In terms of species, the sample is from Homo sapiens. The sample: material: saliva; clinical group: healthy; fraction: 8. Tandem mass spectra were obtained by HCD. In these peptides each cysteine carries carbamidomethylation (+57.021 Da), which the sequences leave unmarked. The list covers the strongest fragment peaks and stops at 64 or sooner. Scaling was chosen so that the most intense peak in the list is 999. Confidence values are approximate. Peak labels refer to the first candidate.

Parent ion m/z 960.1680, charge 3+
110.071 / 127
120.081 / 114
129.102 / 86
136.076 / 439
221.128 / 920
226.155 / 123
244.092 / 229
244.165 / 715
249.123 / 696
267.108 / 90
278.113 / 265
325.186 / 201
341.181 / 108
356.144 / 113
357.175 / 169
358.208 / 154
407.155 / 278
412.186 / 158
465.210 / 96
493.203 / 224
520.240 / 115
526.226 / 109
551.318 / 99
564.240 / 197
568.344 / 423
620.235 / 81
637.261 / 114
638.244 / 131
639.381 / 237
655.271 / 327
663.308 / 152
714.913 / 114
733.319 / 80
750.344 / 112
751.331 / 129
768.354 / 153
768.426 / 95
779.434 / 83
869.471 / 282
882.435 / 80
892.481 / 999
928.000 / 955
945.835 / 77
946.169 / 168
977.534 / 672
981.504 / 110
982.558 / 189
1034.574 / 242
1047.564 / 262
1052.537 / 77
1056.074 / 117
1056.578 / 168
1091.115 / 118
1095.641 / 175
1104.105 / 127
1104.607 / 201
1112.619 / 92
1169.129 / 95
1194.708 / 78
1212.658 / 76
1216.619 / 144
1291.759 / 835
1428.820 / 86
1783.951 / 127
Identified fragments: 244.165 is y2 +PK; 358.208 is y3 +N; 568.344 is y5 +PL; 639.381 is y6 +A; 768.426 is y7 +E; 869.471 is y8 +T; 982.558 is y9 +L; 1095.641 is y10 +L; 1194.708 is y11 +V; 1291.759 is y12 +P; 1428.820 is y13 +H; 714.913 is y13^2; 779.434 is y14^2 +E; 1783.951 is y16 +PE; 892.481 is y16^2; 928.000 is y17^2 +A; 977.534 is y18^2 +V; 1056.074 is y19^2 +R(+0.98); 1112.619 is y20^2 +L; 249.123 is b2 +TF; 412.186 is b3 +Y; 526.226 is b4 +N; 655.271 is b5 +E; 768.354 is b6 +L; 129.102 is y1-H2O; 226.155 is y2-H2O; 341.181 is y3-NH3; 551.318 is y5-NH3; 1047.564 is y19-NH3^2; 1104.105 is y20-NH3^2; 637.261 is b5-H2O; 638.244 is b5-NH3; 750.344 is b6-H2O; 751.331 is b6-NH3; 221.128 is a2; 244.092 is int(NE); 267.108 is int(EH); 278.113 is int(YN); 325.186 is int(PLN); 356.144 is int(PEE); 357.175 is int(NEL); 407.155 is int(YNE); 493.203 is int(PEEH); 520.240 is int(YNEL); 110.071 is imm. H; 120.081 is imm. F; 136.076 is imm. Y; 1056.578 is y19^2 M+1; 1104.607 is y20-NH3^2 M+1
Assignment: TFYNELR(+0.98)VAPEEHPVLLTEAPLNPK - high, 99%
Molecular formula: C132H204N32O40
Theoretical neutral mass: 2877.4913 Da
Share of listed intensity explained: 88%
Bond coverage: 20 of 24
Precursor neutral mass: 2877.482 Da